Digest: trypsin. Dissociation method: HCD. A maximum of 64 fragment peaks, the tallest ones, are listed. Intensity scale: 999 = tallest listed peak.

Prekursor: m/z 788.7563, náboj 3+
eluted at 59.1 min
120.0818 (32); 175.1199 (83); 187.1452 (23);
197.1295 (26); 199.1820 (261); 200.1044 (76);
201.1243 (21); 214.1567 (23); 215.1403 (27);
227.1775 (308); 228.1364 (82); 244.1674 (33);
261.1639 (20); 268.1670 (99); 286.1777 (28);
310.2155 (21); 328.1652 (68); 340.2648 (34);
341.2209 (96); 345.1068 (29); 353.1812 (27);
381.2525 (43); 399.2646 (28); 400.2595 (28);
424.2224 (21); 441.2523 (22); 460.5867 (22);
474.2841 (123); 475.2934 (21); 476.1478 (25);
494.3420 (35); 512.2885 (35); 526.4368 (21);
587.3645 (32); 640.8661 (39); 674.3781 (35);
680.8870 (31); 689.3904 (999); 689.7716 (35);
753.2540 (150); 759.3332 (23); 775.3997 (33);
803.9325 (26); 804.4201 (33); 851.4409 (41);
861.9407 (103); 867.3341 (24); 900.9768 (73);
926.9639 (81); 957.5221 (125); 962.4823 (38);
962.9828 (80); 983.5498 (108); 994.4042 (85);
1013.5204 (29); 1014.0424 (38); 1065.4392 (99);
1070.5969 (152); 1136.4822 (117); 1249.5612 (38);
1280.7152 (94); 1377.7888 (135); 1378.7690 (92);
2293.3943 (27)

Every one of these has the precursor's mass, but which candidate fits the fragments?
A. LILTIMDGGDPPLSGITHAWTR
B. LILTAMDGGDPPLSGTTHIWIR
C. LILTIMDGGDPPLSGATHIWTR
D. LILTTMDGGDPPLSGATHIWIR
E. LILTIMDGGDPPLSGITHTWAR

B

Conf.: firm, 99%
Ion assignments: 175.1199 y1+ | 474.2841 y3+ | 587.3645 y4+ | 983.5498 y8+ | 1070.5969 y9+ | 1280.7152 y11+ | 640.8661 y11++ | 1377.7888 y12+ | 689.3904 y12++ | 775.3997 y14++ | 803.9325 y15++ | 926.9639 y17++ | 962.4823 y18++ | 227.1775 b2+ | 340.2648 b3+ | 680.8870 y12-NH3++ | 494.3420 b5-H2O+ | 199.1820 a2+ | 187.1452 LT-CO internal | 197.1295 LT-H2O internal | 201.1243 LS internal | 215.1403 LT internal | 268.1670 LTA-H2O internal | 286.1777 LTA internal | 345.1068 DGGD internal | 399.2646 ILTA internal | 962.9828 y18++ isotope